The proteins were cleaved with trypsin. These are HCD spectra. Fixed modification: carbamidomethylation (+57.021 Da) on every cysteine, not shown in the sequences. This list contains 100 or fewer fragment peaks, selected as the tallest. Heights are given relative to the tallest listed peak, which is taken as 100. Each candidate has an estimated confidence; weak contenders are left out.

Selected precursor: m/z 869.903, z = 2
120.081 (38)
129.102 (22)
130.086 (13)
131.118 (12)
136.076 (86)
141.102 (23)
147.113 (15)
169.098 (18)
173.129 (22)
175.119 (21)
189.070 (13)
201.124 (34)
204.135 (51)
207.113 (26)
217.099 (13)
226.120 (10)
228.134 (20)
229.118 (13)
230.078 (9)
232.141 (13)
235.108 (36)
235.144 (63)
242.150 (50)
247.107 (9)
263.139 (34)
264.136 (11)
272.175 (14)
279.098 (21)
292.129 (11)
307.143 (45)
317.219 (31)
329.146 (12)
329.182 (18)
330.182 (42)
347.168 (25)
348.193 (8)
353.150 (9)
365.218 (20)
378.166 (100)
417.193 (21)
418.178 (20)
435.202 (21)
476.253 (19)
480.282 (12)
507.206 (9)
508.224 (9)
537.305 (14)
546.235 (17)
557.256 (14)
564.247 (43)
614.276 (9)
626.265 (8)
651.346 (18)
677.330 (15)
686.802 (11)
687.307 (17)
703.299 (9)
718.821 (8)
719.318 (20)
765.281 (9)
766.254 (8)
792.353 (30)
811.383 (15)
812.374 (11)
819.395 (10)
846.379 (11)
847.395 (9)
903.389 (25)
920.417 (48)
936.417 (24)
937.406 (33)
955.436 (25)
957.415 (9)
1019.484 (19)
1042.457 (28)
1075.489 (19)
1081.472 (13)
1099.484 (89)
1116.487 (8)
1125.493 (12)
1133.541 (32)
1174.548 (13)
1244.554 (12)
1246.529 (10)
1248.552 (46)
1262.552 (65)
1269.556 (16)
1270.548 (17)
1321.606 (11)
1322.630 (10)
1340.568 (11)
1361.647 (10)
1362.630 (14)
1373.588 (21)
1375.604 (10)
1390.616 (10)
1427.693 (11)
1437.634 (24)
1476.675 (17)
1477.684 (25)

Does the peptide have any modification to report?
Modifications to report: none.

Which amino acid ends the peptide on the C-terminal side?
Residue: lysine (K).

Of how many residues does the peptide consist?
14 residues.

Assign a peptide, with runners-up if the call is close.
- VYDIDNVQDIEQCK	99%

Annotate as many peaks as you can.
129.102 y1-H2O, 130.086 y1-NH3, 136.076 imm Y, 147.113 y1, 235.144 a2, 263.139 b2, 307.143 y2, 329.146 int(DNV), 378.166 b3, 417.193 y3-H2O, 418.178 y3-NH3, 435.202 y3, 507.206 int(YDID), 546.235 y4-H2O, 564.247 y4, 677.330 y5, 703.299 b6-NH3, 792.353 y6, 819.395 b7, 903.389 y7-NH3, 920.417 y7, 1019.484 y8, 1133.541 y9, 1248.552 y10, 1361.647 y11, 1476.675 y12, 1477.684 y12 M+1
Probable co-eluting peptide: FSIQYGSGSCNGYLGK/2 at m/z 869.40, with 204.135 y2, 235.108 b2, 317.219 y3, 348.193 b3, 476.253 b4, 480.282 y4, 537.305 y5, 651.346 y6, 811.383 y7, 955.436 y9, 1099.484 y11, 1262.552 y12, 1390.616 y13